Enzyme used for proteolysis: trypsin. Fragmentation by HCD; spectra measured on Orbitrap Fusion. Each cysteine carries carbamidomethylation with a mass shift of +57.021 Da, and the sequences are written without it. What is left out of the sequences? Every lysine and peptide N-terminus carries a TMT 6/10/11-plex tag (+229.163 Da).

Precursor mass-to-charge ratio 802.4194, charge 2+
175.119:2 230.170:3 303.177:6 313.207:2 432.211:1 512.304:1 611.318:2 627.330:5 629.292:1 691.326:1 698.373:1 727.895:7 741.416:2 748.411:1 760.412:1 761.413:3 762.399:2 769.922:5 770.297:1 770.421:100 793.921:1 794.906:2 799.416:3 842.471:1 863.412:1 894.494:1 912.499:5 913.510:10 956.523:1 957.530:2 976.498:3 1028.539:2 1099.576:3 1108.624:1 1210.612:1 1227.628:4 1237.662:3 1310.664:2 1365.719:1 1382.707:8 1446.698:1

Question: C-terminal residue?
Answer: Arginine (R).

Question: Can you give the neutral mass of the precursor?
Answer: Evaluating 2 × (m/z − 1.00728) gives 1602.824 Da.

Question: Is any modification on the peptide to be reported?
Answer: Yes, it is modified: oxidation on M1.

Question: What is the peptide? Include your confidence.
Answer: M[Oxidation]QADATLPVEQR - 0.99

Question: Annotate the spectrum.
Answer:
y1: 175.119
tag ion: 230.170
y2: 303.177
b3-CH4SO: 512.304
y5-NH3: 611.318
b4-CH4SO: 627.330
b4: 691.326
y6: 741.416
prec-CH4SO++: 770.421
b6-CH4SO: 799.416
y7: 842.471
b6: 863.412
b7-CH4SO: 912.499
y8: 913.510
b7: 976.498
y9: 1028.539
y10: 1099.576
b9-CH4SO: 1108.624
y11-NH3: 1210.612
y11: 1227.628
b10-CH4SO: 1237.662
b11-CH4SO: 1365.719

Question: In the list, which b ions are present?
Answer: b4, b6 and b7.